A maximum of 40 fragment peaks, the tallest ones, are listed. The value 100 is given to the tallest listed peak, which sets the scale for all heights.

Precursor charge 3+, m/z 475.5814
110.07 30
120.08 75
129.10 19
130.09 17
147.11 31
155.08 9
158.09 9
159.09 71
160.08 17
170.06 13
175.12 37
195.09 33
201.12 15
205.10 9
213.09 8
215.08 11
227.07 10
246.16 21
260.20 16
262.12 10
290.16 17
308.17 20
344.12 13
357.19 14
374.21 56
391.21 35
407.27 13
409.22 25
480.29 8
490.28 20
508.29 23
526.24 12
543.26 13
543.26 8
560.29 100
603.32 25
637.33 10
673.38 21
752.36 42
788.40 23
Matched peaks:
y1 +R: 175.12
y2 +A: 246.16
y3 +Q: 374.21
y4 +W: 560.29
y5 +L: 673.38
y6 +D: 788.40
b2 +HG: 195.09
b3 +L: 308.17
b4 +T: 409.22
b5 +V: 508.29
b6 +E: 637.33
b7 +D: 752.36
y1-17: 158.09
y3-17: 357.19
y4-17: 543.26
b3-18: 290.16
b4-18: 391.21
b5-18: 490.28
a5: 480.29
int. TV: 201.12
int. DLWQ: 543.26
immonium H: 110.07
immonium W: 159.09
Possible sequences:
1. HGLTVEDLWQAR	firm
Modified residues: none; Formula: C63H97N19O19; Share of listed intensity explained: 68%; Backbone bonds with an ion: 10 of 11; Measured neutral mass: 1423.722 Da; Residues whose order the peaks leave open: H1-G2

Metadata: The study covers Spodoptera frugiperda and Trichoplusia ni. Conditions of this sample: strain: Sf21; material: cells; extract: tryptic peptides, high pH reversed-phase prefractionated; method: MaxQuant Andromeda peak list, HCD FTMS. The enzyme used for digestion was trypsin. The software merged each recognised isotope cluster into one peak at charge 1.